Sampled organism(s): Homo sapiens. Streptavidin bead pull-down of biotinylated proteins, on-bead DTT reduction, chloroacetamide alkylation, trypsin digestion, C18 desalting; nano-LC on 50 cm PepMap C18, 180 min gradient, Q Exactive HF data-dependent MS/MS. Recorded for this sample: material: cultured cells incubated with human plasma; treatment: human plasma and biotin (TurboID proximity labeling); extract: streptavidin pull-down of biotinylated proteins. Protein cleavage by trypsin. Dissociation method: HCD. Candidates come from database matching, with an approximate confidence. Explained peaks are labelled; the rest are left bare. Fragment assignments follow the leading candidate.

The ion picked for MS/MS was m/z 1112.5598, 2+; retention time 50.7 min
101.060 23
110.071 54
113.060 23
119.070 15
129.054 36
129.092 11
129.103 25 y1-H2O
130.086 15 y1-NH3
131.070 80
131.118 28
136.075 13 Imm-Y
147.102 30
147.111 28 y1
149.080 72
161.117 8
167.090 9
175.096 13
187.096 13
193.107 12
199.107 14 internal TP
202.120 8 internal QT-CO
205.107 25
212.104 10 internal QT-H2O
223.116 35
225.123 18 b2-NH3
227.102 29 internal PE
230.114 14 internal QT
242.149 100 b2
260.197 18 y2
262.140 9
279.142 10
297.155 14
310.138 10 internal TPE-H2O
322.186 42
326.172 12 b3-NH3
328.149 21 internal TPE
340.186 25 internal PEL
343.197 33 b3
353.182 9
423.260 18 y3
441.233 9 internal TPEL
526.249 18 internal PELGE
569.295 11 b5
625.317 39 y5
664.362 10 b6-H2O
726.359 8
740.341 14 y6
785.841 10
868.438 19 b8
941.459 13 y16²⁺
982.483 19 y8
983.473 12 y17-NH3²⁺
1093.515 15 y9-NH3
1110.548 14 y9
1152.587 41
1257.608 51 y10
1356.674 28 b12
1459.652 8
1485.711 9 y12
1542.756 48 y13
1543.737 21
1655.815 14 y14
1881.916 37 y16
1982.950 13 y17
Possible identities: {"IQTPELGEVFQNKDSDYLK": "99%"}
Molecular formula: C99H154N24O34
Error: -0.4 ppm
Explained intensity: 55%
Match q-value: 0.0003
Taxon: Homo sapiens
Measured neutral mass: 2223.105 Da
Residues whose order the peaks leave open: I1-Q2, P4-E5, S15-D16